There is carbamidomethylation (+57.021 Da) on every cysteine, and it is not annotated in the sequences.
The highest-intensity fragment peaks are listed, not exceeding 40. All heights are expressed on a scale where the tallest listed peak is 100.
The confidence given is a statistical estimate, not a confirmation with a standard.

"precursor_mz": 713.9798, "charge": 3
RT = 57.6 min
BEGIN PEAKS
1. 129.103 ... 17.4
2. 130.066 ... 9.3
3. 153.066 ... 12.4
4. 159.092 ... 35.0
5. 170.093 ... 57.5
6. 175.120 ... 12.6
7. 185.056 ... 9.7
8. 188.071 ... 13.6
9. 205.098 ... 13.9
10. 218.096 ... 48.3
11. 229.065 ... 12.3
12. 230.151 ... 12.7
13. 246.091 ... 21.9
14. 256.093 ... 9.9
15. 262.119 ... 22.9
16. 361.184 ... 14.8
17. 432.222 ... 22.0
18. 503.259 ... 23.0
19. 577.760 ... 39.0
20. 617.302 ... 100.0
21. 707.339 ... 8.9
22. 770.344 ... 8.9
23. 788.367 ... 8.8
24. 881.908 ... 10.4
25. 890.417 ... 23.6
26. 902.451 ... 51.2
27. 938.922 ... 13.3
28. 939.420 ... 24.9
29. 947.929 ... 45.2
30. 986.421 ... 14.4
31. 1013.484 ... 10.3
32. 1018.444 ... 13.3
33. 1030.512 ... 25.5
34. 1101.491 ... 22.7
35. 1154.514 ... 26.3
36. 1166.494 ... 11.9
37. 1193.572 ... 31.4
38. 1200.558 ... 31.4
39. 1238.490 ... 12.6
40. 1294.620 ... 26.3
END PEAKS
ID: NMDGFGSHTYQWVNAAGER - 0.99
Formula: C92H130N28O30S | Theoretical neutral mass: 2138.9228 Da | Intensity explained: 67% | Backbone bonds with an ion: 12 of 18 | Order not fixed by the main ion series: N1-M2, G4-F5, G6-H8, W12-V13, G17-E18
Assigned peaks:
| m/z | ion |
|---|---|
| 617.302 | y(6) |
| 902.451 | y(8) |
| 218.096 | a(2) |
| 947.929 | y(17)^2+ |
| 159.092 | immonium W |
| 1193.572 | y(10) |
| 1294.620 | y(11) |
| 1030.512 | y(9) |
| 939.420 | y(17)-NH3^2+ |
| 890.417 | y(16)^2+ |
| 503.259 | y(5) |
| 262.119 | internal-GFG |
| 432.222 | y(4) |
| 246.091 | b(2) |
| 361.184 | y(3) |
| 205.098 | internal-GF |
| 938.922 | y(17)-H2O^2+ |
| 1238.490 | b(11) |
| 175.120 | y(1) |
| 229.065 | b(2)-NH3 |
| 881.908 | y(16)-NH3^2+ |
| 1013.484 | y(9)-NH3 |
| 707.339 | y(12)-H2O^2+ |
| 788.367 | y(14)^2+ |

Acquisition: Protease: trypsin. Tandem mass spectra were obtained on Q Exactive by means of HCD fragmentation.